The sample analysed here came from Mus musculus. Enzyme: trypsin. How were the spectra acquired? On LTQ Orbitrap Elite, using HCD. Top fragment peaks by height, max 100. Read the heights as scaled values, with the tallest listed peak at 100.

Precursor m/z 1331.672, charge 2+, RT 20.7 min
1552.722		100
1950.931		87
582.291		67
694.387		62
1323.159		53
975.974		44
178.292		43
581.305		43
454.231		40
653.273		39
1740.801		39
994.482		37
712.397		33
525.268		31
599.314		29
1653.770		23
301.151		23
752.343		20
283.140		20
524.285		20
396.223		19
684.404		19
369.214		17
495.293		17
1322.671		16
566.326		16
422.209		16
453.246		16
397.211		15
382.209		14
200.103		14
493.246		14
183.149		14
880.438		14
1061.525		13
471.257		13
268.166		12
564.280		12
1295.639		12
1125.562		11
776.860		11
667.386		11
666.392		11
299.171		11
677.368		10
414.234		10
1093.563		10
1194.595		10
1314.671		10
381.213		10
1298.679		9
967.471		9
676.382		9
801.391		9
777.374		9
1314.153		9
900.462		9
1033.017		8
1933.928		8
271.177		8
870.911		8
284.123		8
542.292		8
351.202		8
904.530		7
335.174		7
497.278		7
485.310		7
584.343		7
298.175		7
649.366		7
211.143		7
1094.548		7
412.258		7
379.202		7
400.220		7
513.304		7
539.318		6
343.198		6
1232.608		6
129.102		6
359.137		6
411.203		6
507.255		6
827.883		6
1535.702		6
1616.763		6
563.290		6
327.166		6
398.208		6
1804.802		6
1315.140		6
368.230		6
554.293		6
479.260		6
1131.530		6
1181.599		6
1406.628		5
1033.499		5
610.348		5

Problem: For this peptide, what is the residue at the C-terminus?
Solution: Lysine [K].

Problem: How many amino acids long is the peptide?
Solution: The peptide has 26 residues.

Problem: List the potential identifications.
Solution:
1) QATLGAGLPISTPC(cam)TTVNKVC(cam)ASGMK (99%)

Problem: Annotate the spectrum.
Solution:
335.174  y3
422.209  y4
493.246  y5
653.273  y6
752.343  y7
880.438  y8
994.482  y9
1194.595  y11
1295.639  y12
1552.722  y14
776.860  y14^2
1653.770  y15
1740.801  y16
870.911  y16^2
1950.931  y18
975.974  y18^2
1181.599  y23^2
200.103  b2
301.151  b3
414.234  b4
471.257  b5
542.292  b6
599.314  b7
712.397  b8
129.102  y1-H2O
1535.702  y14-NH3
1933.928  y18-NH3
967.471  y18-NH3^2
283.140  b3-H2O
284.123  b3-NH3
396.223  b4-H2O
397.211  b4-NH3
453.246  b5-H2O
454.231  b5-NH3
524.285  b6-H2O
525.268  b6-NH3
581.305  b7-H2O
582.291  b7-NH3
694.387  b8-H2O
904.530  b10-H2O
684.404  a8
1322.671  prec-H2O^2
1323.159  prec-NH3^2
183.149  internal LP-CO
211.143  internal LP
268.166  internal GLP
298.175  internal PIS
299.171  internal LGAG
343.198  internal ATLG
359.137  internal TPC(cam)

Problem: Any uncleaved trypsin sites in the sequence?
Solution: Cleavage was missed after K19, for a total of 1.